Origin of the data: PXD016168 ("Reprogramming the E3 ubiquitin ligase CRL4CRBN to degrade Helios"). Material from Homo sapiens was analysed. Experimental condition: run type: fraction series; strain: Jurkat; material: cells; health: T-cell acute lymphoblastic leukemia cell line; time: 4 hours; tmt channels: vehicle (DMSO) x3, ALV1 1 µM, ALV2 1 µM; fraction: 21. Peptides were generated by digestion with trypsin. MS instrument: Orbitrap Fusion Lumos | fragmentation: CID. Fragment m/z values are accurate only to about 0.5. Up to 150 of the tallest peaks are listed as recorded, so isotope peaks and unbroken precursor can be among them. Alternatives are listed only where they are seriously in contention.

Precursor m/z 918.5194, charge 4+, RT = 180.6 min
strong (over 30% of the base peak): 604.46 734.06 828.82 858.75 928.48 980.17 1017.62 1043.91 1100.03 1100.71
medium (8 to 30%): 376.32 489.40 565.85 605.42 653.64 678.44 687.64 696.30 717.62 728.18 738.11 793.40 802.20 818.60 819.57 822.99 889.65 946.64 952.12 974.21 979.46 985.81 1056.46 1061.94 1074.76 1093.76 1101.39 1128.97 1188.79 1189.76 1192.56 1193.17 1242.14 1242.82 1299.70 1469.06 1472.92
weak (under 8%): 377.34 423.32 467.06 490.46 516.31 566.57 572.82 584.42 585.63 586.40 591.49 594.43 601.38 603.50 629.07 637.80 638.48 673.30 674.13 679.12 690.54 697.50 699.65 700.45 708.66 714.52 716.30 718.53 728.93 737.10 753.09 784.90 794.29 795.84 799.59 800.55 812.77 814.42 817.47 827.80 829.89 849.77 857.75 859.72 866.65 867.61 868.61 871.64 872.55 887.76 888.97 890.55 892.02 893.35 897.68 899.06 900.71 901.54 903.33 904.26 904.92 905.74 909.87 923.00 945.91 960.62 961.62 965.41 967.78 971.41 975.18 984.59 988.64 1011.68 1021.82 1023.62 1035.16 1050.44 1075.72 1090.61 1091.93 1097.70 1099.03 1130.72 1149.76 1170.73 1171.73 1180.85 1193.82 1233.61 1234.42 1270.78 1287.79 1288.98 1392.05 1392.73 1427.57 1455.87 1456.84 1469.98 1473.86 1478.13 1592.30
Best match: (tmt)-K(tmt)EESVVGSVTQLNQQIGQVNNAATLDLK(tmt) (99%)
PTMs: a TMT 6/10/11-plex tag on the N-terminus, a TMT 6/10/11-plex tag on K1 and a TMT 6/10/11-plex tag on K28 | Chemical formula: C150[13C]12H275N40[15N]3O52 | Monoisotopic mass: 3670.0510 Da | Precursor error: -0.7 ppm | Share of listed intensity explained: 42% | Backbone bonds with an ion: 19 of 27 | Protein: Glutamine and serine-rich protein 1 (QSER1, Q2KHR3) | Residues whose order the peaks leave open: K1-V6, G7-V9, N13-Q14
Fragment matches: 1100.03 (b16^2); 1043.91 (b15^2); 604.46 (y3); 858.75 (b12^2); 802.20 (b11^2); 818.60 (y5); 1188.79 (y9); 889.65 (y6); 687.64 (b9^2); 717.62 (y4); 376.32 (y1); 489.40 (y2); 1128.97 (b17^2); 738.11 (b10^2); 1189.76 (y9 M+1); 979.46 (b14^2); 605.42 (y3 M+1); 1242.14 (b19^2); 819.57 (y5 M+1); 565.85 (b6^2); 1472.92 (y12); 1074.76 (y8); 1469.06 (b24-18^2); 1192.56 (b18^2); 1299.70 (b20^2); 890.55 (y6 M+1); 1473.86 (y12 M+1); 960.62 (y7); 871.64 (y6-18); 1171.73 (y9-17); 961.62 (y7 M+1); 1287.79 (y10); 718.53 (y4 M+1); 1075.72 (y8 M+1); 1288.98 (y10 M+1); 490.46 (y2 M+1); 1130.72 (b6); 800.55 (y5-18); 377.34 (y1 M+1); 872.55 (y6-18 M+1)